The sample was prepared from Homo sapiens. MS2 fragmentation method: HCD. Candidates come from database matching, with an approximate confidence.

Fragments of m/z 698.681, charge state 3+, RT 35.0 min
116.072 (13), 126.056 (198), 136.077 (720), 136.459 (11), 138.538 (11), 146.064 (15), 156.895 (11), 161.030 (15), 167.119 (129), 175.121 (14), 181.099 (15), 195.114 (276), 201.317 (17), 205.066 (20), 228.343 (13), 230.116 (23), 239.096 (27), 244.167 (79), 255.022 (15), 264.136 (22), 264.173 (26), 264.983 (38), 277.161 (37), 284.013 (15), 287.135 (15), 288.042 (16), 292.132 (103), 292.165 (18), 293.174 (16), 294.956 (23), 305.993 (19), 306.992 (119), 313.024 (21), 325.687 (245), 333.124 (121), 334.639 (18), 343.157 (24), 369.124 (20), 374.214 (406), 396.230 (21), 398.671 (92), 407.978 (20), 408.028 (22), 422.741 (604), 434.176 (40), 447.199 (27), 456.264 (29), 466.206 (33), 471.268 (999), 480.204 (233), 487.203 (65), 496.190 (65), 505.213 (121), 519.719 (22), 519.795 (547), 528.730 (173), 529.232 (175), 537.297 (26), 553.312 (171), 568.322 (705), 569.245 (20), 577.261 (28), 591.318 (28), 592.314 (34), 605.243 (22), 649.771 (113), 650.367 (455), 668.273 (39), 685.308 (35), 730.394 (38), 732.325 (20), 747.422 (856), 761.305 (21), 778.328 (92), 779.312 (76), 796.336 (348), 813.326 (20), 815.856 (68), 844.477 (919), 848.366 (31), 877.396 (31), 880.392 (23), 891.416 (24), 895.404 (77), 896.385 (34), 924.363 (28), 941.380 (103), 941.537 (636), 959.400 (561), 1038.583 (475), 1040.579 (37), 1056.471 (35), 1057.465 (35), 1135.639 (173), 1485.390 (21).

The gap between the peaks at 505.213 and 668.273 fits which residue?
A gap of 163.060 fits tyrosine (Y), residue mass 163.063.

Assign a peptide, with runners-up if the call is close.
M(ox)GQTAYQYPPPPPPPPPSR - 0.99

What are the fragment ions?
136.08 imm(Y), 167.12 int PP-CO, 175.12 y1, 195.11 int PP, 205.07 b2, 230.12 int QT, 264.14 int YQ-CO, 277.16 y5²⁺, 287.14 int GQT, 292.13 int YQ, 325.69 y6²⁺, 333.12 b3, 374.21 y7²⁺, 422.74 y8²⁺, 434.18 b4, 456.26 y4, 471.27 y9²⁺, 487.20 b5-H2O, 505.21 b5, 519.80 y10²⁺, 553.31 y5, 568.32 y11²⁺, 650.37 y6, 668.27 b6, 730.39 y7-NH3, 747.42 y7, 778.33 b7-H2O, 779.31 b7-NH3, 796.34 b7, 844.48 y8, 895.40 b8-CH4SO, 941.54 y9, 959.40 b8, 1038.58 y10, 1135.64 y11

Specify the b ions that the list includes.
b2, b3, b4, b5, b6, b7 and b8.

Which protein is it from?
Probable ATP-dependent RNA helicase DDX17 (DDX17, Q92841), residues 710 to 728.